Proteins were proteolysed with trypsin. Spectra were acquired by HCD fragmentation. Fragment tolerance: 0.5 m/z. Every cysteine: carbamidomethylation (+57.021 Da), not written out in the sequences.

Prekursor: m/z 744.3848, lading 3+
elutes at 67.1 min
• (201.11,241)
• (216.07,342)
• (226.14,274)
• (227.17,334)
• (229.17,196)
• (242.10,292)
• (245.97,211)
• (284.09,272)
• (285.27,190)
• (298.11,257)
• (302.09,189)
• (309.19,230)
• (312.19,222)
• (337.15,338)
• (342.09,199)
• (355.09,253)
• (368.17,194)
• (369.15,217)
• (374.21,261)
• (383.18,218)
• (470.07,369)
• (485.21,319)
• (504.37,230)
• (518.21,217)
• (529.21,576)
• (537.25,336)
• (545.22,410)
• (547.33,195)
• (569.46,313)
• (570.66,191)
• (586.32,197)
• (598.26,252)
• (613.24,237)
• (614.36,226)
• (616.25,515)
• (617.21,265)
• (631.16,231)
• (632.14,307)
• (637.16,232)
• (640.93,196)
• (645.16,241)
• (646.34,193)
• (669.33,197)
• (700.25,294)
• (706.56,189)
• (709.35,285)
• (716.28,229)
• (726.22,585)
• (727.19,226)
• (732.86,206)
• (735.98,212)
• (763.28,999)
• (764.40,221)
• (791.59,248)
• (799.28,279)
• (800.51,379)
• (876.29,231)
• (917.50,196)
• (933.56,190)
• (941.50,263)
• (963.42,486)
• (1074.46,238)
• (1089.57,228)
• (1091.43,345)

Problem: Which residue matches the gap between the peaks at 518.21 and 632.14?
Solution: Spacing 113.93 -> asparagine (N), residue mass 114.04.

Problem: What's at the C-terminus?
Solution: Lysine, symbol K.

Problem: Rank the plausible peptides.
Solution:
  GMIDTNPQGLLQSLFSPDAVK, confident, 99%

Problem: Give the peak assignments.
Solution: 245.97: y2; 284.09: b3-H2O; 302.09: b3; 518.21: b5; 529.21: y5; 598.26: y6-H2O; 616.25: y6; 617.21: y6 isotope; 632.14: b6; 669.33: b13-H2O(2+); 763.28: y7; 764.40: y7 isotope; 799.28: b15-H2O(2+); 800.51: y15(2+); 876.29: y8; 963.42: y9; 1074.46: y10-NH3; 1091.43: y10

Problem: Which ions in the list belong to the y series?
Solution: y2, y5, y6, y7, y8, y9, y10 and y15.